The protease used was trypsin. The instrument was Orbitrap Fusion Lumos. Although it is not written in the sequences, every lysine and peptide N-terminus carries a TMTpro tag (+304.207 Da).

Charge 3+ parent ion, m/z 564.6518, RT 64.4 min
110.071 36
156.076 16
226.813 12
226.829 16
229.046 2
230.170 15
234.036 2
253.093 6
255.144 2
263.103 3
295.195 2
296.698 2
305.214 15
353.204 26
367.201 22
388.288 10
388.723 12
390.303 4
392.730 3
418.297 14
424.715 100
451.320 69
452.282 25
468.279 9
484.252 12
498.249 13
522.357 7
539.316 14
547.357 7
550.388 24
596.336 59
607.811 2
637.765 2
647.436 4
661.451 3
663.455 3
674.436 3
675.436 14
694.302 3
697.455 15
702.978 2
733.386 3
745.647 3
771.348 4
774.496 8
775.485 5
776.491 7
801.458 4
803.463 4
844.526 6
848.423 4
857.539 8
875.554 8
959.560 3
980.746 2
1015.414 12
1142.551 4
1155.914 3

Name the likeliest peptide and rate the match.
* YAGHDFFVK (confidence 99%)

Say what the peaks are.
110.07 (H immonium), 253.09 (internal HD), 263.10 (internal DF), 305.21 (whole tag), 367.20 (b4^2), 424.72 (b5^2), 451.32 (y1), 468.28 (b1), 498.25 (b6^2), 539.32 (b2), 550.39 (y2), 596.34 (b3), 697.46 (y3), 844.53 (y4), 848.42 (b5), 959.56 (y5), 1142.55 (b7)

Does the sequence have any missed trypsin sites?
None were missed.

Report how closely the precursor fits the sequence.
Calc. m/z 564.6516, error +0.4 ppm.

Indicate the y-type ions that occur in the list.
y1, y2, y3, y4 and y5.